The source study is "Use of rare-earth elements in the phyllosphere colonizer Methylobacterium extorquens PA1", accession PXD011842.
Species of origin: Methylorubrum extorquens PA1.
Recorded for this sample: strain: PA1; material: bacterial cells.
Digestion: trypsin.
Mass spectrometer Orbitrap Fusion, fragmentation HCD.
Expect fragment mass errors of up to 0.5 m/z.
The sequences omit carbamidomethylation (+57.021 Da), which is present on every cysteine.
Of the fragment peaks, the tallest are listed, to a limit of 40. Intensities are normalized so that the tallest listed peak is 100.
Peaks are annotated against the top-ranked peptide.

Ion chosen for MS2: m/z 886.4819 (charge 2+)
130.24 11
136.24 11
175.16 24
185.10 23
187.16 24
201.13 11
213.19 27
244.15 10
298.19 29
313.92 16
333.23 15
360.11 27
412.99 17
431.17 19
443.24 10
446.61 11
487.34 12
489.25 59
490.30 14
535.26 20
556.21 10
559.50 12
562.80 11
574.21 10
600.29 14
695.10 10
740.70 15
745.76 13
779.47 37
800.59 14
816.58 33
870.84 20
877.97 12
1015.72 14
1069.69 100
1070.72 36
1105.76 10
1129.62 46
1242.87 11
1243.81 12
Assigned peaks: y3 +SAR = 333.23; y5 +LL = 559.50; y7 +QE = 816.58; y9 +AQ = 1015.72; y10 +N = 1129.62; b4 = 431.17; b2-H2O = 185.10; b3-H2O = 298.19; y1 or a2 = 175.16
What it could be:
1. TTLDVLNAQQELLSAR [0.99]
Molecular formula: C75H130N22O27 | Matched intensity: 26% | Cleavages seen: 6 of 15 | Precursor neutral mass: 1770.949 Da | Residues the ladder does not order: T1-D4, V5-L6, A8-Q9, Q10-E11, S14-R16